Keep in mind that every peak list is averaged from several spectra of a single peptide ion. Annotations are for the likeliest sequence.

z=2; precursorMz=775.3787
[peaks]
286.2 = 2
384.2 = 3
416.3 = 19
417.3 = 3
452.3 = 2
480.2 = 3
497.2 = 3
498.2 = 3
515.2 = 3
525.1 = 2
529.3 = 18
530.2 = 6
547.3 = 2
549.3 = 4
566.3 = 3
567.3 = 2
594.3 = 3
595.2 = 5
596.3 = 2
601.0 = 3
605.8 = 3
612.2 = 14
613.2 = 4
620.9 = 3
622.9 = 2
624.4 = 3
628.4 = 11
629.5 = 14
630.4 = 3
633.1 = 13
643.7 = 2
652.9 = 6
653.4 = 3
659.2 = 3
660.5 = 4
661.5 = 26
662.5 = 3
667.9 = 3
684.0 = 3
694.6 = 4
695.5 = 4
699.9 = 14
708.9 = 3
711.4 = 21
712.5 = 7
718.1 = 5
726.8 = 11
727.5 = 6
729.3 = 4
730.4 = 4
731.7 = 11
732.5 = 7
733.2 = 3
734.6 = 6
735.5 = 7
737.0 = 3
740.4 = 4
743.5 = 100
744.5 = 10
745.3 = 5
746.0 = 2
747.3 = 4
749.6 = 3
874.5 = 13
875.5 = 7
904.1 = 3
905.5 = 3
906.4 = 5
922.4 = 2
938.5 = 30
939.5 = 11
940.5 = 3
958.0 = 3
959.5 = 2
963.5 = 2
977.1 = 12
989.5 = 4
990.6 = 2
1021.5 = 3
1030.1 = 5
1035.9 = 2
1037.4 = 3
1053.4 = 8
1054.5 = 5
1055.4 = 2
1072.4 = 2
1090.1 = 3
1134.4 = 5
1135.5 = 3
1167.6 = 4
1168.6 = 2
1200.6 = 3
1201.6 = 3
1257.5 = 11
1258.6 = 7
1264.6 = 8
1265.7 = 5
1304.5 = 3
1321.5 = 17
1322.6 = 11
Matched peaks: y_4 = 416.3; y_5 +I = 529.3; y_6 +V = 628.4; y_8 +YM(+15.99) = 938.5; y_9 +D = 1053.4; y_10 +N = 1167.6; y_11 +P = 1264.6; y_11(2+) = 633.1; y_12 +G = 1321.5; y_12(2+) = 661.5; y_13(2+) +M = 726.8; b_3 +PMG = 286.2; b_5 +PN = 497.2; b_6 +D = 612.2; b_8 +YM(+15.99) = 922.4; b_9 +V = 1021.5; b_10 +I = 1134.4; b_5-NH3 = 480.2; b_6-NH3 = 595.2; a_7 = 747.3; y_4+i = 417.3; y_5+i = 530.2; b_6-NH3+i = 596.3; b_6+i = 613.2; y_8+i = 939.5; y_9+i = 1054.5; b_10+i = 1135.5; y_10+i = 1168.6; y_11+i = 1265.7; y_12+i = 1322.6
Best candidate: PMGPNDYM(+15.99)VIGLAR (very high)
Monoisotopic mass: 1548.7429 Da | Intensity explained: 38% | Residues the ladder does not order: Y7-M8, G11-R14

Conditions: The origin of the sample is Escherichia coli. Precursor fragmentation: CID. Fragment tolerance: 0.5 m/z.